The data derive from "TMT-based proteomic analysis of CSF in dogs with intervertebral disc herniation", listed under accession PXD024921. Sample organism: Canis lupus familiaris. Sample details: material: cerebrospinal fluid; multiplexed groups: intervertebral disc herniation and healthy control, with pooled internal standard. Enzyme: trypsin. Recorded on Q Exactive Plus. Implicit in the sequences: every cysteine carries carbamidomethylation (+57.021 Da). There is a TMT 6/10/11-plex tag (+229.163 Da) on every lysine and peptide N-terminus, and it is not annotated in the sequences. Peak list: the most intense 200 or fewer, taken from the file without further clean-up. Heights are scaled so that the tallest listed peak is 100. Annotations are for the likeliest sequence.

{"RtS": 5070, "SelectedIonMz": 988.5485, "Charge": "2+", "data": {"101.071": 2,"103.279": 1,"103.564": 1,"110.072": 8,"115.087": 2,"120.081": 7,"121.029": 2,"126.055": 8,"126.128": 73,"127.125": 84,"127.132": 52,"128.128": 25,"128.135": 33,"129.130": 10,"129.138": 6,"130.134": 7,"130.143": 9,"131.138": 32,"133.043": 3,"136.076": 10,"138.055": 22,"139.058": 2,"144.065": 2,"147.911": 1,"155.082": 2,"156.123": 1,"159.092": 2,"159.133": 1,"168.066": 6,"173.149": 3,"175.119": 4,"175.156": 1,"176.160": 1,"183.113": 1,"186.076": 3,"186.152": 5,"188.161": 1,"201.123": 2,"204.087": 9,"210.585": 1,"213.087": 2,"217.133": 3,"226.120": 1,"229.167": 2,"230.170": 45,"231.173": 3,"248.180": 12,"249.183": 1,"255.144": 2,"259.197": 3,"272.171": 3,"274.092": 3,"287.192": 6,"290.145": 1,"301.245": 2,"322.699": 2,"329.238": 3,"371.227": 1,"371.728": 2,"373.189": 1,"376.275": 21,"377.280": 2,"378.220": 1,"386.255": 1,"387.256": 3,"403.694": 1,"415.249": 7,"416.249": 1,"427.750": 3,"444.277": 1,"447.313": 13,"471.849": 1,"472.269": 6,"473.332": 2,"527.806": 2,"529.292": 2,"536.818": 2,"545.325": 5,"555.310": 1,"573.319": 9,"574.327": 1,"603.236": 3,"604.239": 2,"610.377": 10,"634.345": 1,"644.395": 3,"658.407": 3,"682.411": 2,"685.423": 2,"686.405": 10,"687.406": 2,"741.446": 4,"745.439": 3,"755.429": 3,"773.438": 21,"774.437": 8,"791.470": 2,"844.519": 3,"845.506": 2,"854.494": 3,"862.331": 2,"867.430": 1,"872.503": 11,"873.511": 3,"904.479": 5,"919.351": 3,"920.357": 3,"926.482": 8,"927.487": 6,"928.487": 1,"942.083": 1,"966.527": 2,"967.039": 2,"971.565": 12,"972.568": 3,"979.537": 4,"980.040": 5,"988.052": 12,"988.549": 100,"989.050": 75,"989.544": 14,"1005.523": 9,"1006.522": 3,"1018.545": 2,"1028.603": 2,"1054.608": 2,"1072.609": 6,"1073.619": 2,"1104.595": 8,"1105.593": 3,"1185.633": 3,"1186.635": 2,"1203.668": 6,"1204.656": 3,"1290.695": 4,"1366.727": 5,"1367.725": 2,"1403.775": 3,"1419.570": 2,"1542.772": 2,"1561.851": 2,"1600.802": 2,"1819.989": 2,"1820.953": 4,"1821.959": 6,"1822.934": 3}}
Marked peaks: 376.275 [y1] | 447.313 [y2] | 610.377 [y3] | 904.479 [y5] | 1005.523 [y6] | 1104.595 [y7] | 1290.695 [y9] | 1403.775 [y10] | 1561.851 [y12] | 287.192 [b1] | 415.249 [b2] | 472.269 [b3] | 573.319 [b4] | 686.405 [b5] | 773.438 [b6] | 872.503 [b7] | 971.565 [b8] | 1072.609 [b9] | 1203.668 [b10] | 1366.727 [b11] | 1600.802 [b13] | 555.310 [b4-18] | 755.429 [b6-18] | 854.494 [b7-18] | 1054.608 [b9-18] | 1185.633 [b10-18] | 259.197 [a1] | 387.256 [a2] | 444.277 [a3] | 545.325 [a4] | 658.407 [a5] | 745.439 [a6] | 979.537 [precursor-18^2] | 988.549 [precursor^2] | 183.113 [internal LS-18] | 201.123 [internal LS] | 101.071 [Imm-Q] | 136.076 [Imm-Y] | 230.170 [intact tag] | 126.128 [tag reporter] | 127.125 [tag reporter] | 127.132 [tag reporter] | 128.128 [tag reporter] | 128.135 [tag reporter] | 129.130 [tag reporter] | 129.138 [tag reporter] | 130.134 [tag reporter] | 130.143 [tag reporter] | 131.138 [tag reporter] | 231.173 [intact tag iso1] | 377.280 [y1 iso1] | 416.249 [b2 iso1] | 574.327 [b4 iso1] | 687.406 [b5 iso1] | 774.437 [b6 iso1] | 873.511 [b7 iso1] | 972.568 [b8 iso1] | 980.040 [precursor-18^2 iso1] | 989.050 [precursor^2 iso1] | 989.544 [precursor^2 iso2] | 1006.522 [y6 iso1] | 1073.619 [b9 iso1] | 1105.593 [y7 iso1] | 1186.635 [b10-18 iso1] | 1367.725 [b11 iso1]
Top hit: GQGTLSVVTMYYAK (prob. 99%)
PTMs: only the fixed ones | Theoretical neutral mass: 1975.0854 Da | Error: -1.5 ppm | Intensity explained: 77% | Backbone bonds with an ion: 13 of 13 | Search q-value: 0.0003 | Species: Canis lupus | Order not fixed by the main ion series: none